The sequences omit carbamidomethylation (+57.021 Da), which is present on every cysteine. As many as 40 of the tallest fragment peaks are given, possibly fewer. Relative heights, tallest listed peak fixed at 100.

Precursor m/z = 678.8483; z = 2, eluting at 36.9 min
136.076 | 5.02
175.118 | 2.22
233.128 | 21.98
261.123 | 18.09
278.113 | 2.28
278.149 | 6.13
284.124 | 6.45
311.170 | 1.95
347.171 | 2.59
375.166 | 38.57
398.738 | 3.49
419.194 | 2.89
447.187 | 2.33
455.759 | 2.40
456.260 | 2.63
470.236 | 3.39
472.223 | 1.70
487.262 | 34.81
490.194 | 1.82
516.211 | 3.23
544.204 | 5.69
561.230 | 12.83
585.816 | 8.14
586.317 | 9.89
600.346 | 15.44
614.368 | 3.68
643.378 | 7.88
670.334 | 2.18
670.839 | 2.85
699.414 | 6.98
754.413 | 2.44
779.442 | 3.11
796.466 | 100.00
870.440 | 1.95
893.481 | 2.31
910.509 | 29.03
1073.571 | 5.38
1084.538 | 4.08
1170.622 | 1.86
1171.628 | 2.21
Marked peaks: 175.118 [y(1) +R]; 487.262 [y(4) +PTN]; 600.346 [y(5) +L]; 699.414 [y(6) +V]; 796.466 [y(7) +P]; 398.738 [y(7)++]; 910.509 [y(8) +N]; 455.759 [y(8)++]; 1073.571 [y(9) +Y]; 1170.622 [y(10) +P]; 585.816 [y(10)++]; 284.124 [b(3) +ADP]; 447.187 [b(4) +Y]; 561.230 [b(5) +N]; 870.440 [b(8) +PVL]; 470.236 [y(4)-NH3]; 779.442 [y(7)-NH3]; 893.481 [y(8)-NH3]; 544.204 [b(5)-NH3]; 419.194 [a(4)]; 670.334 [precursor-NH3++]; 233.128 [int(PY-CO)]; 261.123 [int(PY)]; 278.113 [int(YN)]; 311.170 [int(NPV)]; 375.166 [int(PYN)]; 490.194 [int(DPYN)]; 136.076 [Y immonium]; 456.260 [y(8)++ 13C]; 586.317 [y(10)++ 13C]; 670.839 [precursor-NH3++ 13C]; 1171.628 [y(10) 13C]
Likeliest peptide: ADPYNPVLPTNR (99%)
Formula: C60H93N17O19
Monoisotopic mass: 1355.6834 Da
Precursor mass error: -1.0 ppm
Cleavages seen: 8 of 11
Source protein: RNA polymerase II-associated protein 3 (RPAP3, Q9H6T3)
Species: Homo sapiens

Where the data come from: Derived from Homo sapiens. How were the ions fragmented? By HCD.